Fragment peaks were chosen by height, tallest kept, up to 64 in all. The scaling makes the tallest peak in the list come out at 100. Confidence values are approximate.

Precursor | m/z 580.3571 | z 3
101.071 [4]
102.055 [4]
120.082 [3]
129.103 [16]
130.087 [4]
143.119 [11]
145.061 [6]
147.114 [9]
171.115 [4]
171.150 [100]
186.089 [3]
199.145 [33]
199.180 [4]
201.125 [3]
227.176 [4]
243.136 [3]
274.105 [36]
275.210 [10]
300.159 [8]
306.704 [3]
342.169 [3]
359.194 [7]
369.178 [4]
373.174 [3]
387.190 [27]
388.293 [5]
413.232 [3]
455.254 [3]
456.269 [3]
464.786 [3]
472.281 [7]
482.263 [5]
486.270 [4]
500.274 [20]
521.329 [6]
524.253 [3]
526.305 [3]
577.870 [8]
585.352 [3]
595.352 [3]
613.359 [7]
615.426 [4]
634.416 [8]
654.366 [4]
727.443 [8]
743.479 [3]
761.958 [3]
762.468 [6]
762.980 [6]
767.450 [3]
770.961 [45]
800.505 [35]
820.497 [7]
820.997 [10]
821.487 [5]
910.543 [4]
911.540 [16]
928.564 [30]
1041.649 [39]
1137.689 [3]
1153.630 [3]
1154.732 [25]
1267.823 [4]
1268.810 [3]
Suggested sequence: VVSGEILLQGQNLLKK - almost certain, 99%
Modifications: none
Elemental formula: C78H139N21O23
Theoretical neutral mass: 1738.0353 Da
Error: +8.2 ppm
Bond coverage: 13 of 15
Protein's organism: Acididesulfobacillus acetoxydans
Precursor neutral mass: 1738.049 Da
Fragment assignments:
147.114 → y1 +K
275.210 → y2 +K
388.293 → y3 +L
615.426 → y5 +NL
743.479 → y6 +Q
800.505 → y7 +G
928.564 → y8 +Q
464.786 → y8²⁺
1041.649 → y9 +L
521.329 → y9²⁺
1154.732 → y10 +L
577.870 → y10²⁺
1267.823 → y11 +I
634.416 → y11²⁺
727.443 → y13²⁺ +GE
770.961 → y14²⁺ +S
820.497 → y15²⁺ +V
199.145 → b2 +VV
129.103 → y1-H2O
130.087 → y1-NH3
911.540 → y8-NH3
456.269 → y8-NH3²⁺
761.958 → y14-H2O²⁺
171.150 → a2
145.061 → internal SG
186.089 → internal QG
199.180 → internal IL-CO
227.176 → internal IL
243.136 → internal EI
274.105 → internal SGE
300.159 → internal GEI
373.174 → internal VSGE
387.190 → internal SGEI
101.071 → Q immonium
102.055 → E immonium
820.997 → y15²⁺ M+1

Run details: The sample originates from Acididesulfobacillus acetoxydans. Conditions of this sample: strain: DSM 29876; material: cells; medium: anoxic basal medium with glycerol and yeast extract; time: mid-exponential phase; treatment: sulfate as electron acceptor (20 mM sulfate). Cleavage enzyme: trypsin. Acquired on Orbitrap Exploris 480 with HCD.